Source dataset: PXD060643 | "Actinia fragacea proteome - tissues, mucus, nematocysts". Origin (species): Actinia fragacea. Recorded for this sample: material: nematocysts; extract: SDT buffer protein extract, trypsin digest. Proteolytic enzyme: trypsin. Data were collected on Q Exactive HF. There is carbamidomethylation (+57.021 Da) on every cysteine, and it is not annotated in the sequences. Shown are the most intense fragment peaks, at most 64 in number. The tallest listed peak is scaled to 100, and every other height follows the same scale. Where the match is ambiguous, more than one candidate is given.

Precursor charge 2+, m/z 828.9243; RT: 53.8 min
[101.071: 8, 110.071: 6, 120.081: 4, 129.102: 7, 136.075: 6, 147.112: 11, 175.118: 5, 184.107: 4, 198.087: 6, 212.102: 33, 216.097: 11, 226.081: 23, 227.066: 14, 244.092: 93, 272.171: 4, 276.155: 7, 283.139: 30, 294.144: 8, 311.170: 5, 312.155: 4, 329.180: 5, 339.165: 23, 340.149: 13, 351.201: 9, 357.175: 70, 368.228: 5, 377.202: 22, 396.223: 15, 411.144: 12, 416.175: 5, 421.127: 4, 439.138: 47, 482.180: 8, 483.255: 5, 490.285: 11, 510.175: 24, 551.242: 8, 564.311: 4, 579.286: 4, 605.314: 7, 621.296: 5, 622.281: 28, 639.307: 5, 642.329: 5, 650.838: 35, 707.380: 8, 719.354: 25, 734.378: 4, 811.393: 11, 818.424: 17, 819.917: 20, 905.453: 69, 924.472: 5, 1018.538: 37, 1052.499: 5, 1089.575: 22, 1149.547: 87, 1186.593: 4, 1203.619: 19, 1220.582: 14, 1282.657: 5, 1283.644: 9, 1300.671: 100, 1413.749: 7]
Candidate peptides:
1. QDLPNALSVNDITEK | 99%
Mods: none | Molecular formula: C70H117N19O27 | Calculated mass: 1655.8366 Da | Precursor mass error: -1.6 ppm | Intensity explained: 82% | Backbone bonds with an ion: 13 of 14 | Stretches of unproven order: Q1-D2
Peak labels:
101.071,a1
129.102,y1-H2O
147.112,y1
184.107,internal PN-CO
212.102,internal PN
216.097,a2
226.081,b2-H2O
227.066,b2-NH3
244.092,b2
276.155,y2
283.139,internal PNA
329.180,a3
339.165,b3-H2O
340.149,b3-NH3
357.175,b3
377.202,y3
396.223,internal LPNA
416.175,internal SVND
483.255,internal PNALS
490.285,y4
551.242,b5-NH3
605.314,y5
621.296,b6-H2O
622.281,b6-NH3
639.307,b6
642.329,y12-NH3 2+
650.838,y12 2+
707.380,y13 2+
719.354,y6
734.378,b7-H2O
818.424,y7
819.917,precursor-H2O 2+
905.453,y8
1018.538,y9
1089.575,y10
1149.547,b11-H2O
1186.593,y11-NH3
1203.619,y11
1282.657,y12-H2O
1283.644,y12-NH3
1300.671,y12
1413.749,y13